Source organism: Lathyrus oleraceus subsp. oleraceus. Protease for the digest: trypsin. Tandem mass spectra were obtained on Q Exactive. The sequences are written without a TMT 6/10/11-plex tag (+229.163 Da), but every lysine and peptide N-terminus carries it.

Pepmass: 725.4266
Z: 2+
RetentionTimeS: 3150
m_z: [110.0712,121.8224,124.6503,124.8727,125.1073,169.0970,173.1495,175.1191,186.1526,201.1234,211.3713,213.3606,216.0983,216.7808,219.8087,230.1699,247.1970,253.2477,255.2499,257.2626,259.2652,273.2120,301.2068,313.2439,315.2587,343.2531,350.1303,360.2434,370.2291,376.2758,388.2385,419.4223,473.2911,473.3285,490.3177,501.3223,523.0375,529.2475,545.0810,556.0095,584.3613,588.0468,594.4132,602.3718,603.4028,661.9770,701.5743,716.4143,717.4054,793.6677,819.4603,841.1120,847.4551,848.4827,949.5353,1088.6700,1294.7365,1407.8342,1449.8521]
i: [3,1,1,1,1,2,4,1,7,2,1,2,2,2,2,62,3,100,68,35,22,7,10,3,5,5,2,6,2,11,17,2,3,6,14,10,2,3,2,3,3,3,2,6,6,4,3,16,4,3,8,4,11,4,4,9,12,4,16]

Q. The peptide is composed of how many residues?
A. 9 residues.

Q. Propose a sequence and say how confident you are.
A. ASLTNMINK (prob. 0.99)

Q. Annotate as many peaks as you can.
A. intact tag 230.17, a1 273.21, b1 301.21, a2 360.24, b2-H2O 370.23, y1 376.28, b2 388.24, y2-NH3 473.29, a3 473.33, y2 490.32, b3 501.32, b4-H2O 584.36, b4 602.37, y3 603.40, b5 716.41, a6 819.46, b6 847.46, y5 848.48, y6 949.54, p 1449.85

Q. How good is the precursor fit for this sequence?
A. -2.8 ppm, based on a calculated m/z of 725.4286.

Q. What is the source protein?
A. Cytochrome P450 (KIW84_010073, A0A9D4YMG7, Pisum sativum), residues 265 to 273; it is shared, with other genes numbering 1.

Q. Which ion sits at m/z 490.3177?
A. Peak m/z 490.3177 -> y2: the last 2 residues (NK), charge 1+.